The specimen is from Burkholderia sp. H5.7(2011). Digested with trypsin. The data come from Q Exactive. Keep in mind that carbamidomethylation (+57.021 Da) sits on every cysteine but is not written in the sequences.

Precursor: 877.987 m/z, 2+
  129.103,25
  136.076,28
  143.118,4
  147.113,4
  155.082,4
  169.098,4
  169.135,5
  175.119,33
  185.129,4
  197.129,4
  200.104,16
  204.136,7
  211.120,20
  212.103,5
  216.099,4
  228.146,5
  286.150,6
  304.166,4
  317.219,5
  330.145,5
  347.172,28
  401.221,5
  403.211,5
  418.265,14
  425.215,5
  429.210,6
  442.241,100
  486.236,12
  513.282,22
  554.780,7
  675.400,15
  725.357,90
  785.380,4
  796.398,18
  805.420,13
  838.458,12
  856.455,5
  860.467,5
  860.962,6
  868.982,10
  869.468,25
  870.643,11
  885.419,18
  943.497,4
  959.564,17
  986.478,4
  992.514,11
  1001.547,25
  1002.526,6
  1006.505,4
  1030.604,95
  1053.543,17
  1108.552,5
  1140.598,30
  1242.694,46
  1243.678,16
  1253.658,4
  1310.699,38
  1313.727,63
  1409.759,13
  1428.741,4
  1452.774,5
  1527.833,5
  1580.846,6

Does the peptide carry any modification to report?
No, nothing to report.

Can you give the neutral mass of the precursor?
Subtract 1.00728 from the m/z and multiply the result by 2: 1753.959 Da.

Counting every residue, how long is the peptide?
A total of 16 residues.

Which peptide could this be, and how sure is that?
ARVDAPDAPVLSFLQR 0.99

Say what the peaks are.
175.12: y1, 959.56: y8, 1030.60: y9, 1242.69: y11, 1313.73: y12, 1428.74: y13, 1527.83: y14, 228.15: b2, 442.24: b4, 513.28: b5, 725.36: b7, 796.40: b8, 992.51: b10, 1452.77: b14, 1580.85: b15, 286.15: y2-NH3, 211.12: b2-NH3, 425.22: b4-NH3, 868.98: parent-H2O²⁺, 869.47: parent-NH3²⁺, 169.10: internal AP, 169.14: internal PV-CO, 197.13: internal PV
Another precursor seems to contribute: QAFVGLSSQYGTVTLGK (2+, m/z 878.47): 147.11: y1, 200.10: b2, 204.14: y2, 317.22: y3, 347.17: b3, 418.27: y4, 675.40: y7, 1310.70: y13, 1409.76: y14